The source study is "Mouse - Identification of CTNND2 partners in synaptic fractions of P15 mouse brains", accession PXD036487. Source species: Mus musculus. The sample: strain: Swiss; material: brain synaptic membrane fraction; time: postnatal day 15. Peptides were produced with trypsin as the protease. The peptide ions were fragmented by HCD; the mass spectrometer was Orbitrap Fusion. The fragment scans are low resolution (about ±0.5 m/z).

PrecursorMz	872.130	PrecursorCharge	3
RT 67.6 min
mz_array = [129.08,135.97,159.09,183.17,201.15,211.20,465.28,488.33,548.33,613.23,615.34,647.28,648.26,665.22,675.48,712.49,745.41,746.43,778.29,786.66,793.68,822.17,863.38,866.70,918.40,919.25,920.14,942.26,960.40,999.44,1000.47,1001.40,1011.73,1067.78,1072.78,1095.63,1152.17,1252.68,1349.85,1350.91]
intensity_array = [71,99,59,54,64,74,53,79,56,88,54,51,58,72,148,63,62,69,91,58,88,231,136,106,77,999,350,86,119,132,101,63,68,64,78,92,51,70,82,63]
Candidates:
#1 EAYADDLPPPPVPPPAIKSPTVQSK (0.90)
Molecular formula: C120H188N28O37
Intensity explained: 50%
Backbone bonds with an ion: 7 of 24
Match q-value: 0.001
Taxon: Mus musculus
Observed mass: 2613.368 Da
Residues whose order the peaks leave open: E1-A2, Y3-D6, P10-V12, P14-K18, S19-K25
Marked peaks: y(1)-H2O at 129.08; imm(Y) at 135.97; b(2) at 201.15; y(16)+++ at 548.33; y(18)+++ at 613.23; b(6)-H2O at 647.28; b(6) at 665.22; y(13)++ at 675.48; y(7) at 746.43; b(7) at 778.29; y(16)++ at 822.17; y(18)++ at 919.25; y(12) at 1252.68; y(13) at 1349.85; y(13) iso1 at 1350.91